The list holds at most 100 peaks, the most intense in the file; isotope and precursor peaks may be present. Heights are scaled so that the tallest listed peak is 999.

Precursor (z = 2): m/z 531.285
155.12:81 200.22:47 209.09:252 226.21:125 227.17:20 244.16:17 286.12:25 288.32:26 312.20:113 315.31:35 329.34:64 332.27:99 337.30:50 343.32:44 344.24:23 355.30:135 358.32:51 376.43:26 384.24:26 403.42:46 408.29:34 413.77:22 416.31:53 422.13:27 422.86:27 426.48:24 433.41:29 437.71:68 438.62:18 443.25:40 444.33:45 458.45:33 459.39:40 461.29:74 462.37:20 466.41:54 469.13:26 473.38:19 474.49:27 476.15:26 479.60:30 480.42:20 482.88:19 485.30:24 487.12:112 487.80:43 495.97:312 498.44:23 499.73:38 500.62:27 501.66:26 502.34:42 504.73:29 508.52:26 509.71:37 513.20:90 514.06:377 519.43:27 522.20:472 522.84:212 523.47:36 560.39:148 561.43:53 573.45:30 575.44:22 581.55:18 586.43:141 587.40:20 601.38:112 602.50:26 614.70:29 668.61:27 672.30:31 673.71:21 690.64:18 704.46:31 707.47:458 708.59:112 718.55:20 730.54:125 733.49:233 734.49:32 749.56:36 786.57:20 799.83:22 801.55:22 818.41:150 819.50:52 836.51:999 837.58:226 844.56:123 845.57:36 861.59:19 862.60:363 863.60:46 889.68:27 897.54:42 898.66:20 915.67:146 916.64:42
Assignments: no assignments
Proposed peptides: unassigned

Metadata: Species: Staphylococcus aureus subsp. aureus str. Newman. The digesting enzyme was trypsin. The spectra were recorded with CID fragmentation. The fragment scans are low resolution (about ±0.5 m/z).